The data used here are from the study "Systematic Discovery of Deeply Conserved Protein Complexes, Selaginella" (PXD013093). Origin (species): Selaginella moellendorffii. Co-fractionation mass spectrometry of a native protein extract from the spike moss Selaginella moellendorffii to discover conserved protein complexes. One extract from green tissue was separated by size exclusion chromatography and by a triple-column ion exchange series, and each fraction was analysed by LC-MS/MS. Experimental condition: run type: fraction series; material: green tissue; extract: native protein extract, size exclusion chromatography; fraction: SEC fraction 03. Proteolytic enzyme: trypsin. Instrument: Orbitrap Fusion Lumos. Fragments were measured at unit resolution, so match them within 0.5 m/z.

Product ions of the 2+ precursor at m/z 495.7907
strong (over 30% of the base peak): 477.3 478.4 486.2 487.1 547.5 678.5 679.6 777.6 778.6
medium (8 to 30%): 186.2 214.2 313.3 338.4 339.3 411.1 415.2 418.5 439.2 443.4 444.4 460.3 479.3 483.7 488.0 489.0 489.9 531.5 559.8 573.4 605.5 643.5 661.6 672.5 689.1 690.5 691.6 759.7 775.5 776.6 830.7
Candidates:
1) NVVFIVSGR - 0.99
Chemical formula: C45H75N13O12 | Monoisotopic mass: 989.5658 Da | Taxon: Selaginella moellendorffii | Precursor neutral mass: 989.567 Da
Peak assignments: 186.2 -> a2, 214.2 -> b2, 313.3 -> b3, 418.5 -> y4, 443.4 -> b4-NH3, 460.3 -> b4, 487.1 -> precursor-H2O++, 531.5 -> y5, 573.4 -> b5, 672.5 -> b6, 678.5 -> y6, 679.6 -> y6 M+1, 777.6 -> y7, 778.6 -> y7 M+1